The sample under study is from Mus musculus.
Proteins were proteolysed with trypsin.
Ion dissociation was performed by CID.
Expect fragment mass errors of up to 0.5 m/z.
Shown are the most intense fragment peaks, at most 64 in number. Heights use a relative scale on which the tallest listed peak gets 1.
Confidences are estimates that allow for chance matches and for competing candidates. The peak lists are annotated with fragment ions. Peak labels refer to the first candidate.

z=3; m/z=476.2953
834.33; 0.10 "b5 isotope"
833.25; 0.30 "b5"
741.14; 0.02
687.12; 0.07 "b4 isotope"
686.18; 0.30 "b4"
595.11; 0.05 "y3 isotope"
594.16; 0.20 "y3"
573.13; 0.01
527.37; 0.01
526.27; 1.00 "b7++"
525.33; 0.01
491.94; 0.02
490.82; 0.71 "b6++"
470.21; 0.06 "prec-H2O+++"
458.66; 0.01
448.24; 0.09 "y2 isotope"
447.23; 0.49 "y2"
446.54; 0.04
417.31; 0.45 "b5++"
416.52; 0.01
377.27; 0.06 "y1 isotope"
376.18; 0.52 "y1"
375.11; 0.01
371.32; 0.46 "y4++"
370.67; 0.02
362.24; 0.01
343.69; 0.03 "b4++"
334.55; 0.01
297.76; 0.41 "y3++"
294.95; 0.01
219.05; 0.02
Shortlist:
* [+229.1629]-LETIFFAK[+229.1629] (confidence 0.99)
Mods: a TMT 6/10/11-plex tag on the N-terminus and a TMT 6/10/11-plex tag on K8
Molecular formula: C64[13C]8H113N11[15N]2O16
Calculated monoisotopic mass: 1425.8637 Da
Precursor mass error: +0.2 ppm
Share of listed intensity explained: 96%
Cleavages seen: 4 of 7
Source protein: Ubiquitin carboxyl-terminal hydrolase isozyme L5 (Uchl5, Q9WUP7)
Observed mass: 1425.864 Da